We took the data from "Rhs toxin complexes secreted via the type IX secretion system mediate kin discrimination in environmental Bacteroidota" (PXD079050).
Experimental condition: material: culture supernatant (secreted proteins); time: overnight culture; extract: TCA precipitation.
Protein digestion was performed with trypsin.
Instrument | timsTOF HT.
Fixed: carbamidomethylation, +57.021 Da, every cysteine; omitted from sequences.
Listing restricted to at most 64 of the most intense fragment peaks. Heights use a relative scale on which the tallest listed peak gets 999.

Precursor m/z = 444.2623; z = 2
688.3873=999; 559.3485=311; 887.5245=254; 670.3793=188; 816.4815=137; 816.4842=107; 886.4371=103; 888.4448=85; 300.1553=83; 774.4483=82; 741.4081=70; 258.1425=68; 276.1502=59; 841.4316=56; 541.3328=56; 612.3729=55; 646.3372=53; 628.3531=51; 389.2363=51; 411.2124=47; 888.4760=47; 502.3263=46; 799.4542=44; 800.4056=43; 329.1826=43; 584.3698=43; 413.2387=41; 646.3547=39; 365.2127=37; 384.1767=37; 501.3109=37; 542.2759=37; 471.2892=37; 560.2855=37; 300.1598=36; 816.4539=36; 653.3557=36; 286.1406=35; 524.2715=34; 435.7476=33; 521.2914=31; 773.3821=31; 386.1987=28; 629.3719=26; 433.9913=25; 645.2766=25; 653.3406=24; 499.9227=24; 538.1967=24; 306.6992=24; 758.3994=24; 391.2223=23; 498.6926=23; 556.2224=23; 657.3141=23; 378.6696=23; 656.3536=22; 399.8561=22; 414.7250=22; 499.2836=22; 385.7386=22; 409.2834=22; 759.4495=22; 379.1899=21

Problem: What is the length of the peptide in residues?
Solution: The peptide has 8 residues.

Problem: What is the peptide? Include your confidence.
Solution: {"AKEGLIEK": "near certain, 99%"}

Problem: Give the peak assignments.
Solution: y2-18 258.1425, y2 276.1502, internal-EGL 300.1553, b3 329.1826, b4 386.1987, y3 389.2363, internal-EGLI 413.2387, prec-17^2+ 435.7476, a5 471.2892, b5 499.2836, y4 502.3263, y5-18 541.3328, y5 559.3485, b6 612.3729, y6-18 670.3793, y6 688.3873, b7 741.4081, y7-17 799.4542, y7 816.4815, prec 887.5245